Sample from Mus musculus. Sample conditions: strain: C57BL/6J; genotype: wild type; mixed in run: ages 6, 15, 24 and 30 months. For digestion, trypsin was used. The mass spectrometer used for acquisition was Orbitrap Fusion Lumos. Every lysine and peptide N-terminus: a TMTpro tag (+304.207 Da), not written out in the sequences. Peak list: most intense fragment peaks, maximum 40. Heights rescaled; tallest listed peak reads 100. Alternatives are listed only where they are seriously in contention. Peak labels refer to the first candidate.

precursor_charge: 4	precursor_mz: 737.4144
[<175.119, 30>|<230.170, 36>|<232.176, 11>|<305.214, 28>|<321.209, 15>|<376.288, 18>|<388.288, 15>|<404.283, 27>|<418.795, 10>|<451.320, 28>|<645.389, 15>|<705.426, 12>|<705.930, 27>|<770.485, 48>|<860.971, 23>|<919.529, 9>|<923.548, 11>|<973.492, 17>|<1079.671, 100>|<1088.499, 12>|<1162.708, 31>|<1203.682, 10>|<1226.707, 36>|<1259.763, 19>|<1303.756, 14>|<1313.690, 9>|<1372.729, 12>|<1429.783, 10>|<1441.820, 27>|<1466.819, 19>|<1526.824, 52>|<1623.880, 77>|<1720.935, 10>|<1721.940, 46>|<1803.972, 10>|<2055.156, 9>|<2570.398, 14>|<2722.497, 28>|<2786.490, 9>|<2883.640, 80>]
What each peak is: {"y1": 175.119, "tag ion": 305.214, "a1": 376.288, "b1": 404.283, "b2^2": 418.795, "y3": 770.485, "y13^2": 860.971, "b4": 1079.671, "b5-64": 1162.708, "b5": 1226.707, "b6-64": 1259.763, "y10": 1429.783, "y11": 1526.824, "y12": 1623.880, "y13": 1720.935, "y14-64": 1803.972}
Matches:
* VKQDM(ox)PPPGGYGPIDYKR - 99%
Molecular formula: C115[13C]21H215N27[15N]6O36S | Calculated monoisotopic mass: 2945.6255 Da | Share of listed intensity explained: 52% | Backbone bonds with an ion: 9 of 17 | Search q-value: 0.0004 | Measured neutral mass: 2945.628 Da | Order taken from the database: Q3-D4, G9-D15, Y16-K17